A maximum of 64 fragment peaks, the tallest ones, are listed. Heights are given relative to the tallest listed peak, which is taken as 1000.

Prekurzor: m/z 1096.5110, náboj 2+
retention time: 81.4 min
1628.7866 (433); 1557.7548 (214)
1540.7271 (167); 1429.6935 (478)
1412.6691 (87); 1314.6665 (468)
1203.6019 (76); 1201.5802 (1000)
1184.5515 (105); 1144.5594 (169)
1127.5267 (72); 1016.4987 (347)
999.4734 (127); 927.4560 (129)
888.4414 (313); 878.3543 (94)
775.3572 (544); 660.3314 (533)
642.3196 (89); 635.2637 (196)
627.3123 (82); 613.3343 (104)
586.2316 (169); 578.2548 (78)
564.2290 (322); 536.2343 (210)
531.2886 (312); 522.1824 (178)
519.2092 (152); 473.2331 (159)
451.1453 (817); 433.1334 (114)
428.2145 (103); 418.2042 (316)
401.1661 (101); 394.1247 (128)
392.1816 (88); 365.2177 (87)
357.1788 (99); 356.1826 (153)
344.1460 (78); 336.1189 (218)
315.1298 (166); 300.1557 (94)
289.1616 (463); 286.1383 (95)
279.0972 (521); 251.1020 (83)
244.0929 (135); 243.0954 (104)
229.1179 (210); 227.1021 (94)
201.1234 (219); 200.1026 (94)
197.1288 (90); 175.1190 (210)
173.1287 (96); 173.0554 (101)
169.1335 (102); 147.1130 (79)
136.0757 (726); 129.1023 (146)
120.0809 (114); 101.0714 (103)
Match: GDYDIAQDLGQQIDELENR
Certainty: 0.99
Competing matches: none close
Mods: none | Elemental formula: C91H142N26O37 | Calculated monoisotopic mass: 2191.0029 Da | Error: +2.1 ppm | Backbone bonds with an ion: 17 of 18 | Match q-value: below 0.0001 | Precursor neutral mass: 2191.007 Da
Ion assignments: {"175.12": "y1", "289.16": "y2", "418.20": "y3", "531.29": "y4", "660.33": "y5", "775.36": "y6", "888.44": "y7", "1016.50": "y8", "1144.56": "y9", "1201.58": "y10", "1314.67": "y11", "1429.69": "y12", "1557.75": "y13", "1628.79": "y14", "173.06": "b2", "336.12": "b3", "451.15": "b4", "564.23": "b5", "635.26": "b6", "878.35": "b8", "642.32": "y5-H2O", "999.47": "y8-NH3", "1127.53": "y9-NH3", "1184.55": "y10-NH3", "1412.67": "y12-NH3", "1540.73": "y13-NH3", "433.13": "b4-H2O", "536.23": "a5", "200.10": "AQ internal", "201.12": "DI-CO internal", "229.12": "DI internal", "244.09": "QD internal", "251.10": "DY-CO internal", "279.10": "DY internal", "286.14": "DLG internal", "300.16": "DIA internal", "315.13": "AQD internal", "357.18": "QDL internal", "392.18": "YDI internal", "394.12": "DYD internal", "428.21": "DIAQ internal", "101.07": "imm(Q)", "136.08": "imm(Y)"}

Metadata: The specimen is from Drosophila melanogaster. The proteins underwent trypsin digestion. MS/MS on Q Exactive, fragmentation by HCD.